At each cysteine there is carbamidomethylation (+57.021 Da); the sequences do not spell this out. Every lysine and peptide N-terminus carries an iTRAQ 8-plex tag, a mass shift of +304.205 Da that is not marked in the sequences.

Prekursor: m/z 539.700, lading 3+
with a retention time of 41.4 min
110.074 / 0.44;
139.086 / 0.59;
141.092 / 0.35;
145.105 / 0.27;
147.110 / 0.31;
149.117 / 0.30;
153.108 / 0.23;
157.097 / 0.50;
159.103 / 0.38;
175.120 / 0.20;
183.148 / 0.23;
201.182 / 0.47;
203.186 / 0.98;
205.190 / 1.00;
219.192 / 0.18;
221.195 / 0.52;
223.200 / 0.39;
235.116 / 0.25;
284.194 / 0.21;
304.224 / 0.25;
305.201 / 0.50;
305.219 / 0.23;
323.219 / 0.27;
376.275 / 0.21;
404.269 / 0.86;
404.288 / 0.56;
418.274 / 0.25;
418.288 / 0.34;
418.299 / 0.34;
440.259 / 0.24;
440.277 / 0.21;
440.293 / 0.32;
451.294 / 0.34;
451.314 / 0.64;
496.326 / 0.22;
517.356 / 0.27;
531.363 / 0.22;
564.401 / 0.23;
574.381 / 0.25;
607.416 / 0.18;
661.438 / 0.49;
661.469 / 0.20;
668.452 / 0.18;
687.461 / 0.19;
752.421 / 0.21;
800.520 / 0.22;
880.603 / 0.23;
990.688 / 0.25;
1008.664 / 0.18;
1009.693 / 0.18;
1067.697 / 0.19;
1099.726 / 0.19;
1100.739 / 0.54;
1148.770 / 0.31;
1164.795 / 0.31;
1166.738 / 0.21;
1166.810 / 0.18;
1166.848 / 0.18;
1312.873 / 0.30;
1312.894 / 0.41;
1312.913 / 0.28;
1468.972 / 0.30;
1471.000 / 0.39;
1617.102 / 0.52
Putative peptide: VIGLLRPLK [98%]
Molecular formula: C62[13C]14H137N19[15N]2O16; Intensity explained: 21%; From protein: Titin (TTN, A0ABI8A553); Residues: 14338-14346; Species: Felis catus; Stretches of unproven order: L5-R6
Identified fragments: [(451.314, "y1"), (564.401, "y2"), (661.438, "y3"), (1100.739, "y7"), (607.416, "y8++"), (404.288, "b1"), (517.356, "b2"), (574.381, "b3"), (687.461, "b4"), (1166.810, "b8"), (800.520, "y4-NH3"), (1148.770, "b8-H2O"), (1617.102, "precursor")]

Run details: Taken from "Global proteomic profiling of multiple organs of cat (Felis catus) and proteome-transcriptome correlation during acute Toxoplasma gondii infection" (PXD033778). The origin of the sample is Felis catus. Sample conditions: time: 7 days post-infection. enzyme=trypsin. Which instrument? TripleTOF 5600.